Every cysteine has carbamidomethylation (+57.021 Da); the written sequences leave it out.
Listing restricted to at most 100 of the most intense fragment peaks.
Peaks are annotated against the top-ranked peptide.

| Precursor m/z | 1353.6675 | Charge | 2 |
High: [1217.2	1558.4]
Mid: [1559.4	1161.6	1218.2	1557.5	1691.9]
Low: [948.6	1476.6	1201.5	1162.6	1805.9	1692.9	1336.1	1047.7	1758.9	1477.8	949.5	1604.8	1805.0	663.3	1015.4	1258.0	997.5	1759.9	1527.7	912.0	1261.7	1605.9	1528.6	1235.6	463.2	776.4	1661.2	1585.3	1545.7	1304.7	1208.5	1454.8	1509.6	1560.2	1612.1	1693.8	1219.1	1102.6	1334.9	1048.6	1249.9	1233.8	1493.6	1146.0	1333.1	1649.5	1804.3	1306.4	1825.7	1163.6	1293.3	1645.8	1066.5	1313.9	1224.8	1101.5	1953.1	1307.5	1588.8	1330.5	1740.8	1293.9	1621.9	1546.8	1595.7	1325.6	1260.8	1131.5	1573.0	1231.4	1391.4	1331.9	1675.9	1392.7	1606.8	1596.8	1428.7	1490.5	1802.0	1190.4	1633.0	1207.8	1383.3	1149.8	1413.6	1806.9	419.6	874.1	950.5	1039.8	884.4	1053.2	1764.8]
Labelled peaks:
m/z 463.2: y4
m/z 776.4: y7 +LTV
m/z 948.6: y9 +GD
m/z 1047.7: y10 +V
m/z 1161.6: y11 +N
m/z 1260.8: y12 +V
m/z 1476.6: y14 +DT
m/z 1604.8: y15 +Q
m/z 1691.9: y16 +S
m/z 1805.0: y17 +L
m/z 1102.6: b11
m/z 1545.7: b15
m/z 1758.9: b17 +NV
m/z 884.4: b9-H2O
m/z 997.5: b10-H2O
m/z 1428.7: b14-H2O
m/z 1527.7: b15-H2O
m/z 1740.8: b17-H2O
m/z 949.5: y9 isotope
m/z 1048.6: y10 isotope
m/z 1162.6: y11 isotope
m/z 1477.8: y14 isotope
m/z 1546.8: b15 isotope
m/z 1605.9: y15 isotope
m/z 1692.9: y16 isotope
m/z 1759.9: b17 isotope
Call: YGSGAVYGFLSQDTVNVGDLTVTSQK [fairly confident, 90%]
Modifications: none | Molecular formula: C119H184N30O42 | Calculated monoisotopic mass: 2705.3184 Da | Bond coverage: 10 of 25 | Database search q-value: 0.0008 | Precursor neutral mass: 2705.320 Da | Order not fixed by the main ion series: Y1-F9, D13-T14, G18-D19, L20-V22, T23-K26

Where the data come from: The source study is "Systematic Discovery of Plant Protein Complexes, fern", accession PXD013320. The analysed material came from Ceratopteris richardii. Experimental condition: run type: fraction series; material: frond extract; extract: native extract, size exclusion chromatography. For digestion, trypsin was used. The peptides were measured on Orbitrap Fusion. MS2 resolution: low (0.5 m/z tolerance).